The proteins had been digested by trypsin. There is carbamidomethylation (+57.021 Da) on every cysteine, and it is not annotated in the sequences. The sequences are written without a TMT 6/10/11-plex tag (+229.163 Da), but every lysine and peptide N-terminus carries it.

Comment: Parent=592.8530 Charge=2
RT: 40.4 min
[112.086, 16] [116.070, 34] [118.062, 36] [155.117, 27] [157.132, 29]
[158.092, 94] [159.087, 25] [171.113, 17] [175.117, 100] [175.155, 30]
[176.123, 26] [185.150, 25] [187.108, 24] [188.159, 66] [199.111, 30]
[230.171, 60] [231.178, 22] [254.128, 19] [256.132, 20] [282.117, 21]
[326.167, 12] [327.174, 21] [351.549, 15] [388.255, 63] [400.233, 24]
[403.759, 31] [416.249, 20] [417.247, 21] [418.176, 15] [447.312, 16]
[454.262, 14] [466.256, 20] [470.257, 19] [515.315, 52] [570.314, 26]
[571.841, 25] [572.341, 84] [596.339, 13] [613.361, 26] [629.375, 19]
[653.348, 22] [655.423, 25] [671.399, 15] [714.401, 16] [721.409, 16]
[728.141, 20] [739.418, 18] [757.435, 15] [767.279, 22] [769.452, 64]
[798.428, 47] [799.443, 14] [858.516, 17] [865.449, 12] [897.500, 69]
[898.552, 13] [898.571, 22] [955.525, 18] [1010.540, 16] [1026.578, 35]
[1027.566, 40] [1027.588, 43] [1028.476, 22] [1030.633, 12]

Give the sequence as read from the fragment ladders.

Given a precursor m/z of 592.8530 and a charge of 2+, the neutral mass equals 1183.691 Da.

y series read C-terminus first; origin at water plus a proton (19.018):
y1 175.117: +156.099 = R
y? 613.361: +438.244 = a gap, left open
y? 769.452: +156.091 = possibly R, or G + V
Step from the final y ion to the whole peptide (MH+): 415.25 = W with the terminal +229.16

b-ion series, N-terminus onward, starting at 1.007 (a proton):
b1 416.249: +415.242 = W with the terminal +229.16
b2 515.315: +99.066 = V
b3 572.341: +57.026 = G
b5 798.428: +226.087 = possibly E + P
b6 897.500: +99.072 = V
Interval from the last b ion to the full peptide (MH+ less H2O): 269.19 = possibly L/I + R

Across the two ladders, b 897.500 to the complement of y 175.117: 113.09 = L/I

What the steps support is WVG{226.087}VLR; they leave the rest open. Read L as L or I.

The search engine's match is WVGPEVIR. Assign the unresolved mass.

PE weighs 226.095, for the gap of 226.087.
Whole peptide: calculated 1183.692 Da, measured 1183.691.

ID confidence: 98%
Annotated peaks: immonium R-NH3 (112.086), y1-NH3 (158.092), y1 (175.117), y1 M+1 (176.123), cleaved tag (230.171), PEV internal (326.167), a1 (388.255), b1 (416.249), b2 (515.315), b3 (572.341), y5-NH3 (596.339), y5 (613.361), y6-NH3 (653.348), y7 (769.452), b5 (798.428), b6 (897.500)